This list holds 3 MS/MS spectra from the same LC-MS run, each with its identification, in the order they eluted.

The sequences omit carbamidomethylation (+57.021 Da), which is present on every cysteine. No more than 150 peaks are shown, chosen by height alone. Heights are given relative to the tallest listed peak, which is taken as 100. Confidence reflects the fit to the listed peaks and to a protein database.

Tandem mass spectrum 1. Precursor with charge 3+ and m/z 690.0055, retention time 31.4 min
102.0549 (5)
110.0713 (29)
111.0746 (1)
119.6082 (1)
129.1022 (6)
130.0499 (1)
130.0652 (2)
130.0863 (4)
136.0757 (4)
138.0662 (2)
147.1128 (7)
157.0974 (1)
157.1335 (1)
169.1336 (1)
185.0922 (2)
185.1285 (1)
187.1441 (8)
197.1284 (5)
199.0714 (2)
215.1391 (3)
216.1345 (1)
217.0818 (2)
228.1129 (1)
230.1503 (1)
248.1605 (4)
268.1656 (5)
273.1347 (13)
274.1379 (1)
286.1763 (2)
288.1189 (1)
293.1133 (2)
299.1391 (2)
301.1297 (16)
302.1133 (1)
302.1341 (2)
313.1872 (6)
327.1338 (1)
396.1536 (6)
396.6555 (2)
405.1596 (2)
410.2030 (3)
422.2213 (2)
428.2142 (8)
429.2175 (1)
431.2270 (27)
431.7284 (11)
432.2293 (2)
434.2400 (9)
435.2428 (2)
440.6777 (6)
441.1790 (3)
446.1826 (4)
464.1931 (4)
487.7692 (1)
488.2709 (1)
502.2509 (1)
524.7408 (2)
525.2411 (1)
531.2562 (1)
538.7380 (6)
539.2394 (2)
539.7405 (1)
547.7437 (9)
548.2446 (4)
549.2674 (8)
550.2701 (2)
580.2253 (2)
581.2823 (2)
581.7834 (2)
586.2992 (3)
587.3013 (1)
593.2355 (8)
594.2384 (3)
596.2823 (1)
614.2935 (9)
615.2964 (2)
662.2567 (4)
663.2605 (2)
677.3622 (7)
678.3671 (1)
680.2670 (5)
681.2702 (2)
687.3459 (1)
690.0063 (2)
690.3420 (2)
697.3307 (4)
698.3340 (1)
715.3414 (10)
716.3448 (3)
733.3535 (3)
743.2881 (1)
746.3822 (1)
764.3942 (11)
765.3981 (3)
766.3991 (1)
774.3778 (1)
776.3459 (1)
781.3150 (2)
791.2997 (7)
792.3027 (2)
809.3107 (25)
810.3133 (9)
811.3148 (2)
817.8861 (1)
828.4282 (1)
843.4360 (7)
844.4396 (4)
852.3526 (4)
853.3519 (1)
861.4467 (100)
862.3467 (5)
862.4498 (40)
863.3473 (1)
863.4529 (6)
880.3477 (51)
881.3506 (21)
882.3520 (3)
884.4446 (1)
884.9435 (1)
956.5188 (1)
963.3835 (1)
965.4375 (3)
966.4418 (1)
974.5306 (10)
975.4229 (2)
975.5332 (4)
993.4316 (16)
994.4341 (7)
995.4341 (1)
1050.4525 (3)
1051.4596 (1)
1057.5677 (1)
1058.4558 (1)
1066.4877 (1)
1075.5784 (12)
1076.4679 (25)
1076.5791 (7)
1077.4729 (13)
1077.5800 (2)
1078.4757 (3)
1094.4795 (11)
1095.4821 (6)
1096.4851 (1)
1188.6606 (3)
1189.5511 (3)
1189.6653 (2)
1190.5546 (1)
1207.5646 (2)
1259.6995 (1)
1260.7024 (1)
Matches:
- HYYESEALTIPSKDWTK | 0.99
Chemical formula: C95H138N22O30
Cleavages seen: 15 of 16
Peak identities: imm E = 102.0549 | imm H = 110.0713 | imm H iso1 = 111.0746 | y1-H2O = 129.1022 | y1-NH3 = 130.0863 | imm Y = 136.0757 | y1 = 147.1128 | internal PS-CO = 157.0974 | internal AL-CO = 157.1335 | internal PS = 185.0922 | internal AL = 185.1285 | internal LT-CO = 187.1441 | internal LT-H2O = 197.1284 | internal ES-H2O = 199.0714 | internal LT = 215.1391 | internal SK = 216.1345 | internal ES = 217.0818 | y2-H2O = 230.1503 | y2 = 248.1605 | internal ALT-H2O = 268.1656 | a2 = 273.1347 | a2 iso1 = 274.1379 | internal ALT = 286.1763 | b4-H2O(2+) = 288.1189 | internal YE = 293.1133 | internal YY-CO = 299.1391 | b2 = 301.1297 | internal DW = 302.1133 | b2 iso1 = 302.1341 | internal PSK = 313.1872 | internal YY = 327.1338 | b6-H2O(2+) = 396.1536 | b6-H2O(2+) iso1 = 396.6555 | b6(2+) = 405.1596 | y7-H2O(2+) = 422.2213 | internal PSKD = 428.2142 | internal PSKD iso1 = 429.2175 | y7(2+) = 431.2270 | y7(2+) iso1 = 431.7284 | y7(2+) iso2 = 432.2293 | y3 = 434.2400 | y3 iso1 = 435.2428 | b7(2+) = 440.6777 | b7(2+) iso1 = 441.1790 | b3-H2O = 446.1826 | b3 = 464.1931 | y8(2+) = 487.7692 | y8(2+) iso1 = 488.2709 | y4-H2O = 531.2562 | b9-H2O(2+) = 538.7380 | b9-H2O(2+) iso1 = 539.2394 | b9-H2O(2+) iso2 = 539.7405 | b9(2+) = 547.7437 | b9(2+) iso1 = 548.2446 | y4 = 549.2674 | y4 iso1 = 550.2701 | b4 = 593.2355 | b4 iso1 = 594.2384 | internal PSKDW = 614.2935 | internal PSKDW iso1 = 615.2964 | b5-H2O = 662.2567 | b5-H2O iso1 = 663.2605 | y5 = 677.3622 | y5 iso1 = 678.3671 | b5 = 680.2670 | b5 iso1 = 681.2702 | precursor(3+) = 690.0063 | precursor(3+) iso1 = 690.3420 | internal PSKDWT = 715.3414 | internal PSKDWT iso1 = 716.3448 | y6-H2O = 746.3822 | y6 = 764.3942 | y6 iso1 = 765.3981 | y6 iso2 = 766.3991 | a6 = 781.3150 | b6-H2O = 791.2997 | b6-H2O iso1 = 792.3027 | b6 = 809.3107 | b6 iso1 = 810.3133 | b6 iso2 = 811.3148 | b14(2+) = 817.8861 | y7-H2O = 843.4360 | y7-H2O iso1 = 844.4396 | a7 = 852.3526 | a7 iso1 = 853.3519 | y7 = 861.4467 | y7 iso1 = 862.4498 | y7 iso2 = 863.4529 | b7 = 880.3477 | b7 iso1 = 881.3506 | b7 iso2 = 882.3520 | y15(2+) = 884.4446 | y15(2+) iso1 = 884.9435 | y8-H2O = 956.5188 | a8 = 965.4375 | a8 iso1 = 966.4418 | y8 = 974.5306 | b8-H2O = 975.4229 | y8 iso1 = 975.5332 | b8 = 993.4316 | b8 iso1 = 994.4341 | b8 iso2 = 995.4341 | y9-H2O = 1057.5677 | a9 = 1066.4877 | y9 = 1075.5784 | b9-H2O = 1076.4679 | y9 iso1 = 1076.5791 | b9-H2O iso1 = 1077.4729 | y9 iso2 = 1077.5800 | b9-H2O iso2 = 1078.4757 | b9 = 1094.4795 | b9 iso1 = 1095.4821 | b9 iso2 = 1096.4851 | y10 = 1188.6606 | b10-H2O = 1189.5511 | y10 iso1 = 1189.6653 | b10-H2O iso1 = 1190.5546 | b10 = 1207.5646 | y11 = 1259.6995 | y11 iso1 = 1260.7024

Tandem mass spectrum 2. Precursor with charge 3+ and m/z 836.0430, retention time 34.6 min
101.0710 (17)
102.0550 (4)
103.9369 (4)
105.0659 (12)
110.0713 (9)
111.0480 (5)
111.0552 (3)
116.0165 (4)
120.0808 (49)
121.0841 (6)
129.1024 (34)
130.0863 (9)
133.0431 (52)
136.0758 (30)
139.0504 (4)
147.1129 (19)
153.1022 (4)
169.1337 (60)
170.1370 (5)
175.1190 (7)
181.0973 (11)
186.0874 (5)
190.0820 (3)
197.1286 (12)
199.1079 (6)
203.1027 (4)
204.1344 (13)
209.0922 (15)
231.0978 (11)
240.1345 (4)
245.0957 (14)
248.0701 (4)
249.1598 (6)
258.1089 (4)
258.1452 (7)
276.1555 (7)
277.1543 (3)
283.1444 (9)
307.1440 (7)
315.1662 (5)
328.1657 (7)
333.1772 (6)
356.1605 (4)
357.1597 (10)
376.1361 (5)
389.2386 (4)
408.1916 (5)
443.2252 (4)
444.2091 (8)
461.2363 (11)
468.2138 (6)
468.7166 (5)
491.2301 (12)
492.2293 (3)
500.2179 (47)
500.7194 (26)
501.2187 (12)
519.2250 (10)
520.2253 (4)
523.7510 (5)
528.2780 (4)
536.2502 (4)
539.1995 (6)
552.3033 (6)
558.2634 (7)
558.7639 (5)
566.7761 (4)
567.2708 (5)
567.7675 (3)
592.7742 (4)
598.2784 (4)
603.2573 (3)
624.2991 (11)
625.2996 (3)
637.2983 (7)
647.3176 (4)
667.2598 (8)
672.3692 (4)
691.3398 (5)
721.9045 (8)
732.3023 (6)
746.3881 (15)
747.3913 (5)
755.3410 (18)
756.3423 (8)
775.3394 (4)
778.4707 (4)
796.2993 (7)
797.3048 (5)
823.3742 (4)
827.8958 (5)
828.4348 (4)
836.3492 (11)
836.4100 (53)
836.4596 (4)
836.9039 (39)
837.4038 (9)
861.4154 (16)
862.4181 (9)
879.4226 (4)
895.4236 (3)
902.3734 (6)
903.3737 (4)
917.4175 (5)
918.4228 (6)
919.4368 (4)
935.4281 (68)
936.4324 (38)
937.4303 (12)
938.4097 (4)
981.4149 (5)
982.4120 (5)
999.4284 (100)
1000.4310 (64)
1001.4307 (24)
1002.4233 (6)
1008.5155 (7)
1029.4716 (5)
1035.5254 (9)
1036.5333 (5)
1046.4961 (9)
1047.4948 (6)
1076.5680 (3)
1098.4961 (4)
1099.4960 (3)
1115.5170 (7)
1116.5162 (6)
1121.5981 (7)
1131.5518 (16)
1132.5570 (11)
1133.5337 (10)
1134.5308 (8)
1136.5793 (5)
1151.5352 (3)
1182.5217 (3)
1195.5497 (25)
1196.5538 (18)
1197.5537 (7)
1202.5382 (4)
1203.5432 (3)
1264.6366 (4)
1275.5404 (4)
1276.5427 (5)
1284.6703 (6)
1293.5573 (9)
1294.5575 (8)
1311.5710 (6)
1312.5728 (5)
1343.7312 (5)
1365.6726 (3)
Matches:
- EPFYKVDGQSCPVPM[Oxidation]MYQEGK | 0.95
Chemical formula: C110H164N26O35S3
Cleavages seen: 12 of 20
Taxon: Mus musculus
Peak identities: imm Q = 101.0710 | a1 = 102.0550 | imm F = 120.0808 | imm F iso1 = 121.0841 | y1-H2O = 129.1024 | y1-NH3 = 130.0863 | imm C(cam) = 133.0431 | imm Y = 136.0758 | y1 = 147.1129 | internal PV-CO = 169.1337 | internal PV-CO iso1 = 170.1370 | internal GQ = 186.0874 | internal PV = 197.1286 | a2 = 199.1079 | y2 = 204.1344 | b2-H2O = 209.0922 | internal PM[Oxidation] = 245.0957 | internal SC = 248.0701 | internal QE = 258.1089 | y3-H2O = 315.1662 | y3 = 333.1772 | b3-H2O = 356.1605 | internal CPV = 357.1597 | internal PM[Oxidation]M = 376.1361 | internal PFY = 408.1916 | y4-H2O = 443.2252 | y4-NH3 = 444.2091 | y4 = 461.2363 | y8(2+) = 500.2179 | y8(2+) iso1 = 500.7194 | y8(2+) iso2 = 501.2187 | b4-H2O = 519.2250 | b4-H2O iso1 = 520.2253 | b9-H2O(2+) = 523.7510 | internal PM[Oxidation]MY = 539.1995 | b10-H2O(2+) = 567.2708 | b10-H2O(2+) iso1 = 567.7675 | y10(2+) = 598.2784 | y5 = 624.2991 | y5 iso1 = 625.2996 | b5-H2O = 647.3176 | internal PM[Oxidation]MYQ = 667.2598 | b6-H2O = 746.3881 | b6-H2O iso1 = 747.3913 | y6 = 755.3410 | y6 iso1 = 756.3423 | internal PM[Oxidation]MYQE = 796.2993 | internal PM[Oxidation]MYQE iso1 = 797.3048 | b7-H2O = 861.4154 | b7-H2O iso1 = 862.4181 | b7 = 879.4226 | y7 = 902.3734 | y7 iso1 = 903.3737 | y8-CH4SO = 935.4281 | y8-CH4SO iso1 = 936.4324 | y8-CH4SO iso2 = 937.4303 | y8-H2O = 981.4149 | y8-H2O iso1 = 982.4120 | y8 = 999.4284 | y8 iso1 = 1000.4310 | y8 iso2 = 1001.4307 | b9-H2O = 1046.4961 | b9-H2O iso1 = 1047.4948 | y9 = 1098.4961 | y9 iso1 = 1099.4960 | y10-CH4SO = 1131.5518 | y10-CH4SO iso1 = 1132.5570 | b10-H2O = 1133.5337 | b10-H2O iso1 = 1134.5308 | b10 = 1151.5352 | y10 = 1195.5497 | y10 iso1 = 1196.5538 | y10 iso2 = 1197.5537 | b11-H2O = 1293.5573 | b11-H2O iso1 = 1294.5575 | b11 = 1311.5710 | b11 iso1 = 1312.5728
Looks chimeric with: TEVNTNHVLIYIEK/2 at m/z 836.95, with b2 = 231.0978 | y2 = 276.1555 | y3 = 389.2386 | y4 = 552.3033 | y6 = 778.4707 | b8 = 895.4236 | b9 = 1008.5155 | b10 = 1121.5981 | y11 = 1343.7312

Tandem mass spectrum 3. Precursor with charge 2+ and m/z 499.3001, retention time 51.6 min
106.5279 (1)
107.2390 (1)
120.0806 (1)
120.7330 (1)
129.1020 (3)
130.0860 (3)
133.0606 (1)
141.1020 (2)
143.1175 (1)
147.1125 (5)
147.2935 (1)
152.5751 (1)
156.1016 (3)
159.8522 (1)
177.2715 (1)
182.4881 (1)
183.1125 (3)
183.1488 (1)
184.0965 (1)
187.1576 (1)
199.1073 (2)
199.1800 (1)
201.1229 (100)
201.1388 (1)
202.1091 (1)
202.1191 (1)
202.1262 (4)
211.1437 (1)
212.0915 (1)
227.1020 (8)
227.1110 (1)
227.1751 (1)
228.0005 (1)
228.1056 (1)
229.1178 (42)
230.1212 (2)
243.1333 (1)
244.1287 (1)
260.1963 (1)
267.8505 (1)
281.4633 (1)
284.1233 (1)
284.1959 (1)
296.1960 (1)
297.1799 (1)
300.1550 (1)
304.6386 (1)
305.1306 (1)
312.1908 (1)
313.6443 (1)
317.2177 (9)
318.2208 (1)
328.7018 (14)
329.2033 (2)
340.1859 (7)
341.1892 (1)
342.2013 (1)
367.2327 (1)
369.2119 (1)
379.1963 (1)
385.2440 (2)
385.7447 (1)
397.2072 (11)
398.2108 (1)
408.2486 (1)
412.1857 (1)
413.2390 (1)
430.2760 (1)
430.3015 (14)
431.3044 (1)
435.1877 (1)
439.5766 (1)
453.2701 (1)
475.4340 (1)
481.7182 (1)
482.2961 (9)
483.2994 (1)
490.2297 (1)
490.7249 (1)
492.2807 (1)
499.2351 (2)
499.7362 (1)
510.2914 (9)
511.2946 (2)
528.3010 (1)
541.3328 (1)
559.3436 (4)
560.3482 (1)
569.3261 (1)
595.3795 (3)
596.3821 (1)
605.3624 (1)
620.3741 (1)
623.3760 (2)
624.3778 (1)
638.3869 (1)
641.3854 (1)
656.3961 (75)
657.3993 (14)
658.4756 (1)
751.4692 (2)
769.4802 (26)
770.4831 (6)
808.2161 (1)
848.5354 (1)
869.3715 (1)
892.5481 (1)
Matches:
- DILPELGIK | 0.99
Chemical formula: C46H80N10O14
Cleavages seen: 7 of 8
Peak identities: y1-H2O = 129.1020 | y1-NH3 = 130.0860 | y1 = 147.1125 | internal LP-CO = 183.1488 | internal PE-CO = 199.1073 | internal IL-CO = 199.1800 | a2 = 201.1229 | internal LP = 211.1437 | internal PE = 227.1020 | internal IL = 227.1751 | b2 = 229.1178 | b2 iso1 = 230.1212 | internal EL = 243.1333 | y2 = 260.1963 | internal LGI = 284.1959 | internal ELG = 300.1550 | y3 = 317.2177 | y3 iso1 = 318.2208 | y6(2+) = 328.7018 | y6(2+) iso1 = 329.2033 | internal LPE = 340.1859 | internal LPE iso1 = 341.1892 | b3 = 342.2013 | y7(2+) = 385.2440 | y7(2+) iso1 = 385.7447 | internal PELG = 397.2072 | internal PELG iso1 = 398.2108 | internal ELGI = 413.2390 | y4 = 430.3015 | y4 iso1 = 431.3044 | internal ILPE = 453.2701 | internal PELGI = 510.2914 | internal PELGI iso1 = 511.2946 | y5-H2O = 541.3328 | y5 = 559.3436 | y5 iso1 = 560.3482 | y6-H2O = 638.3869 | y6 = 656.3961 | y6 iso1 = 657.3993 | y7-H2O = 751.4692 | y7 = 769.4802 | y7 iso1 = 770.4831

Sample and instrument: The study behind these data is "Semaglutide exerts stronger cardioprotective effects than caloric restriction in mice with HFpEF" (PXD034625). The sample was sourced from Mus musculus. Proteins from plasma digested with trypsin, peptides fractionated offline (Dionex Ultimate 3000), separated by Easy-nLC 1200 and measured on Orbitrap Exploris 480 or Q Exactive HF; DDA library runs, DIA for samples. Sample details: material: blood plasma. Proteins were subjected to digestion with trypsin. Fragmented using HCD.